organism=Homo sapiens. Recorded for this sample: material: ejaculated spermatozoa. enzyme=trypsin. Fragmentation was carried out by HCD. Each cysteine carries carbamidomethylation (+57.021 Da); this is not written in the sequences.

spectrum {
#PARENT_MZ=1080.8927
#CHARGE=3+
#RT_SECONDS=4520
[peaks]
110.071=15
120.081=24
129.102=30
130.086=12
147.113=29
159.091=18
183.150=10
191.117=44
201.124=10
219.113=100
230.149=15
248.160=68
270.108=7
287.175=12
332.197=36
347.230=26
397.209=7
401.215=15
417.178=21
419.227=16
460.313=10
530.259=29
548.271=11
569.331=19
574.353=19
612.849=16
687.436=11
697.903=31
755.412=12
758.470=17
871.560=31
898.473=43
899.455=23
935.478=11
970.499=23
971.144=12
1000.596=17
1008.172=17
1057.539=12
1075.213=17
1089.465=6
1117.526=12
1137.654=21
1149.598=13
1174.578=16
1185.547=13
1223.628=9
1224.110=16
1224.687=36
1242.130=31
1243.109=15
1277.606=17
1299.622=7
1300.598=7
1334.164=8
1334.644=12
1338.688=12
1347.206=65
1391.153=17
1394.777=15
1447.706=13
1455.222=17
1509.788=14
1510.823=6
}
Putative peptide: AFLSEPIGEKDVCWVDGISHELAINLVTK (confidence 99%)
Elemental formula: C146H230N36O45S
Matched intensity: 74%
Bonds covered: 18 of 28
Protein's organism: Homo sapiens
Precursor neutral mass: 3239.656 Da
Stretches of unproven order: A1-F2, P6-I7, G8-V15, G17-I18
Fragment annotation: 110.071 immonium H, 120.081 immonium F, 129.102 y1-H2O, 130.086 y1-NH3, 147.113 y1, 159.091 immonium W, 191.117 a2, 201.124 int(LS), 219.113 b2, 230.149 y2-H2O, 248.160 y2, 332.197 b3, 347.230 y3, 397.209 int(EPIG), 401.215 b4-H2O, 419.227 b4, 460.313 y4, 530.259 b5-H2O, 548.271 b5, 569.331 y10(2+), 574.353 y5, 612.849 y11(2+), 687.436 y6, 697.903 y13(2+), 755.412 y14(2+), 758.470 y7, 871.560 y8, 1000.596 y9, 1075.213 precursor-NH3(3+), 1137.654 y10, 1185.547 b21(2+), 1224.687 y11, 1242.130 y22(2+), 1277.606 b23(2+), 1334.164 b24(2+), 1338.688 y24-NH3(2+), 1347.206 y24(2+), 1394.777 y13, 1447.706 b26(2+), 1455.222 y26(2+)